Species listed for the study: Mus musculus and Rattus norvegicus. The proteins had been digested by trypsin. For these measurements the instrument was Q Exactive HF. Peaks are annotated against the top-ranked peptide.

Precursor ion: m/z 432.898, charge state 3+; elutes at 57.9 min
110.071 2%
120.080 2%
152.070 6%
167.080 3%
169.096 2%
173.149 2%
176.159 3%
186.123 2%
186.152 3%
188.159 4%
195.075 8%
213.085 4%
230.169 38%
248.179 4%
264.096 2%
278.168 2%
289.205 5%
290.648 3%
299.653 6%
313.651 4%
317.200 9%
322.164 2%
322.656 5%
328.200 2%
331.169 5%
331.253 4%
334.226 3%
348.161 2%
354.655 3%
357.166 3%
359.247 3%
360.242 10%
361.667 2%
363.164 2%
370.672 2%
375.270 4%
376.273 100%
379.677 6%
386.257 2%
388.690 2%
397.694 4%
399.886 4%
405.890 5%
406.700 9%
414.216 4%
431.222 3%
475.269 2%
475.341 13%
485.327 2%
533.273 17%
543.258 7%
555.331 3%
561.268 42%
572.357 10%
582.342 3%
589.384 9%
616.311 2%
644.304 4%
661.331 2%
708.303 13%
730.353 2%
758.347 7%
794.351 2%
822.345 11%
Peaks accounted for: 376.273 (y1) | 475.341 (y2) | 589.384 (y3) | 317.200 (b1) | 561.268 (b3) | 708.303 (b4) | 822.345 (b5) | 359.247 (y1-NH3) | 572.357 (y3-NH3) | 414.216 (b2-H2O) | 543.258 (b3-H2O) | 644.304 (b4-CH4SO) | 758.347 (b5-CH4SO) | 289.205 (a1) | 533.273 (a3) | 794.351 (a5) | 230.169 (intact tag)
Proposed peptides: {"[TMT6plex]-SDEM[Oxidation]NVK[TMT6plex]": "99%"}
Calculated mass: 1295.6797 Da; Explained intensity: 64%; Backbone bonds with an ion: 5 of 6